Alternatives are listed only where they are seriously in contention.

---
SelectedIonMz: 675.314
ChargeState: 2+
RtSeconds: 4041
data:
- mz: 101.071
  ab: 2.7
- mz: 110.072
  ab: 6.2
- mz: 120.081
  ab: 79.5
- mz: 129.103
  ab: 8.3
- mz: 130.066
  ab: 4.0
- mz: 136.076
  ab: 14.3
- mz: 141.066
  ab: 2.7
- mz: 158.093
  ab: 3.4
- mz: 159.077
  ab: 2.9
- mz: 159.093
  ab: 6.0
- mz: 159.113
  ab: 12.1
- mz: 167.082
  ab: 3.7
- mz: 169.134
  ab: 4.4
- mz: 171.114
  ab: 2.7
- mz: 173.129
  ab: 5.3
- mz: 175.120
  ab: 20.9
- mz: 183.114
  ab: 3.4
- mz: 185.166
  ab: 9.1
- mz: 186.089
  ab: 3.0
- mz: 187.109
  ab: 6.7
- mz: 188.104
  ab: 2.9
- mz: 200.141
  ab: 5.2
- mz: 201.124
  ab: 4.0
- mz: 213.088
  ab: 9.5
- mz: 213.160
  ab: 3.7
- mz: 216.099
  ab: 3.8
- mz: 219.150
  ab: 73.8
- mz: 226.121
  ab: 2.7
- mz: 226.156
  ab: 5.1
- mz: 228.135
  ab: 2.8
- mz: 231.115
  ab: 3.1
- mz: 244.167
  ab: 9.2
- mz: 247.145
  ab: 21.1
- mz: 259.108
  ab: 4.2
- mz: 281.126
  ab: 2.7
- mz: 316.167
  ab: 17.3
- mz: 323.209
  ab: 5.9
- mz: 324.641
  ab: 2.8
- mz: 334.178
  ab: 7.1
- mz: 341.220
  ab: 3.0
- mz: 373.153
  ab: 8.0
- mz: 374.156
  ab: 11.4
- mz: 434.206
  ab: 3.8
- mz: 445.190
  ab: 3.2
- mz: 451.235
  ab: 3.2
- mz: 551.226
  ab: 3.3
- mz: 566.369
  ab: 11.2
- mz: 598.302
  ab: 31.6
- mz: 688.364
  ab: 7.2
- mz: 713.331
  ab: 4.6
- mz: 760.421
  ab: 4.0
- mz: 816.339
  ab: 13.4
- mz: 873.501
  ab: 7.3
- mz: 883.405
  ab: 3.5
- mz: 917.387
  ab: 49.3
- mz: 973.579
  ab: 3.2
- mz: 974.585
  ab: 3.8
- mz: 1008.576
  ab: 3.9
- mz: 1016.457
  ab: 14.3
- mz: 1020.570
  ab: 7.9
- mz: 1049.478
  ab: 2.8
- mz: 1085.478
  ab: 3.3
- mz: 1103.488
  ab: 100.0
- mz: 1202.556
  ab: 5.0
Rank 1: FVSVTCDFFER - 99%
Formula: C62H88N14O18S
Calculated monoisotopic mass: 1348.6122 Da
Bond coverage: 9 of 10
Protein match: Fetuin-B (FETUB, A0A6J2CI66)
Neutral mass: 1348.613 Da
Order taken from the database: F9-E10
Ions assigned:
- y9, 1103.488
- immonium F, 120.081
- a2, 219.150
- y7, 917.387
- y4, 598.302
- b2, 247.145
- y1, 175.120
- b3-H2O, 316.167
- y8, 1016.457
- y6, 816.339
- int. VS-CO, 159.113
- b3, 334.178
- int. VS, 187.109
- int. VT-CO, 173.129
- y10, 1202.556
- y5, 713.331
- int. VT, 201.124
- y3-NH3, 434.206
- int. VT-H2O, 183.114
- y1-NH3, 158.093
- y9-H2O, 1085.478
- y3, 451.235

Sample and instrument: The sample comes from Zalophus californianus. Sample conditions: material: plasma, undepleted. The enzyme used for digestion was trypsin. MS instrument: Orbitrap Fusion Lumos.